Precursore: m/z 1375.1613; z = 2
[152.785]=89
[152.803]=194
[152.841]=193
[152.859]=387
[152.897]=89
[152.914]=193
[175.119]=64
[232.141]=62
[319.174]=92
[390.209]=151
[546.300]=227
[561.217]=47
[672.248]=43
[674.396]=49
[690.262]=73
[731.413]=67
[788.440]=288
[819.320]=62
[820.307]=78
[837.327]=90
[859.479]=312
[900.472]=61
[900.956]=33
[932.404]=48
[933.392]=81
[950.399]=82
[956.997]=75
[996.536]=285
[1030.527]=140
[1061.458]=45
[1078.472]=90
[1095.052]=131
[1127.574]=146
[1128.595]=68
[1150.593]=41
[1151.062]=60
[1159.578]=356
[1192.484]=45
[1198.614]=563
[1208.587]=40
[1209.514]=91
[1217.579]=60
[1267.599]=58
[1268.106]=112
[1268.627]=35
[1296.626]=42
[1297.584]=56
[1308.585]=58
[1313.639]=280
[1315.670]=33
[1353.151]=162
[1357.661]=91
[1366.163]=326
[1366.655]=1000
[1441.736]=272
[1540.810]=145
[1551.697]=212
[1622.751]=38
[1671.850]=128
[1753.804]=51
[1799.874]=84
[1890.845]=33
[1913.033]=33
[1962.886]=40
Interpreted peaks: y1 +R = 175.119, y2 +G = 232.141, y3 +S = 319.174, y4 +A = 390.209, y6 +GV = 546.300, y7 +K = 674.396, y8 +G = 731.413, y9 +G = 788.440, y10 +A = 859.479, y11 +H = 996.536, y12 +M = 1127.574, y13 +A = 1198.614, y14 +D = 1313.639, y15 +K = 1441.736, y16 +V = 1540.810, y17 +M = 1671.850, y19++ +LQ = 956.997, y20++ +F = 1030.527, y21++ +E = 1095.052, y22++ +E = 1159.578, y24++ +TD = 1267.599, b5 = 561.217, b6 +E = 690.262, b7 +F = 837.327, b8 +L = 950.399, b9 +Q = 1078.472, b10 +M = 1209.514, b11 +V = 1308.585, b13 +KD = 1551.697, b14 +A = 1622.751, b15 +M = 1753.804, b16 +H = 1890.845, y14-NH3 = 1296.626, y22-NH3++ = 1151.062, y23-NH3++ = 1208.587, b6-H2O = 672.248, b7-H2O = 819.320, b7-NH3 = 820.307, b8-H2O = 932.404, b8-NH3 = 933.392, b9-NH3 = 1061.458, b10-NH3 = 1192.484, precursor-H2O++ = 1366.163, precursor-NH3++ = 1366.655, y24++ M+1 = 1268.106
Best candidate: TNTDEEFLQMVKDAMHAGGKGVASGR
Chance of being right: 99%
Formula: C114H185N35O40S2
Precursor error: +4.4 ppm
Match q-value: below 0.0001
Taxon: Methanococcus maripaludis
Neutral mass: 2748.308 Da
Order not shown by the fragments: T1-N2, T3-D4, G21-V22

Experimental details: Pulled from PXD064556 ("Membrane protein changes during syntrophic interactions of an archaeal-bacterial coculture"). Organisms in this study: Nitratidesulfovibrio vulgaris str. Hildenborough and Methanococcus maripaludis S2. The sample: treatment: monoculture; material: whole cells; medium: CCMA medium, anaerobic, 37 °C; time: stationary phase. The sample was digested using trypsin. Mass spectrometer Orbitrap Exploris 480, fragmentation HCD.